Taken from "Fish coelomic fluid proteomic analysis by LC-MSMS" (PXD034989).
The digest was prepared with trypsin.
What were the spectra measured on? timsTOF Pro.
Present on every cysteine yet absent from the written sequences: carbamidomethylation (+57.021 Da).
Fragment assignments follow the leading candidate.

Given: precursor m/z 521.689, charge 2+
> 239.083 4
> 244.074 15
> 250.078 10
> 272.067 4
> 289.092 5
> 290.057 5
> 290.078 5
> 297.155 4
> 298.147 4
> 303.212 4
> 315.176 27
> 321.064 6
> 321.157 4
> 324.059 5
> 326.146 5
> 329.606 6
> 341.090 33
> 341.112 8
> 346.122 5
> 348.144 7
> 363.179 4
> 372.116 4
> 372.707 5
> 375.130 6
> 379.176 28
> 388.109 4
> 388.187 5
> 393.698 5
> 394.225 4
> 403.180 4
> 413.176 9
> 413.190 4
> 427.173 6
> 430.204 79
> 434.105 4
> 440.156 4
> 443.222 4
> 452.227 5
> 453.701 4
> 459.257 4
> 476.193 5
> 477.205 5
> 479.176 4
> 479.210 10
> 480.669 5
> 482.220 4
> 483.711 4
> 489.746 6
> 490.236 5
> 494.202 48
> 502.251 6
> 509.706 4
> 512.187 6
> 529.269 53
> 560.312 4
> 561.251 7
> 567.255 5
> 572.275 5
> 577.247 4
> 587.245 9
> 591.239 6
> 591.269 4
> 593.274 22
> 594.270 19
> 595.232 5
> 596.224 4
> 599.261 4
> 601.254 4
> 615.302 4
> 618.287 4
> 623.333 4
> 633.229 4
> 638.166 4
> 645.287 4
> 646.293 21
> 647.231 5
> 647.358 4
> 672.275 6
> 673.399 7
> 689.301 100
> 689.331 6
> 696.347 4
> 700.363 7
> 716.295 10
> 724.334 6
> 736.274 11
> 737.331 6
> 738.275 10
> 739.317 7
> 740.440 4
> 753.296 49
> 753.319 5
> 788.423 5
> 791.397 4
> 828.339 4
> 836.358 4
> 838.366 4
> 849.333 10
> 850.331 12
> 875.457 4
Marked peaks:
689.301 → y6-CH4SO+
430.204 → y4-CH4SO+
529.269 → y5-CH4SO+
753.296 → y6+
494.202 → y4+
379.176 → y3+
315.176 → y3-CH4SO+
593.274 → y5+
736.274 → y6-NH3+
849.333 → y7-CH4SO+
476.193 → y4-H2O+
290.078 → b2+
272.067 → b2-H2O+
ID: ECCVDGM[Oxidation]R (fairly confident)
Chemical formula: C37H63N13O16S3
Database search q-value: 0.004
Precursor neutral mass: 1041.363 Da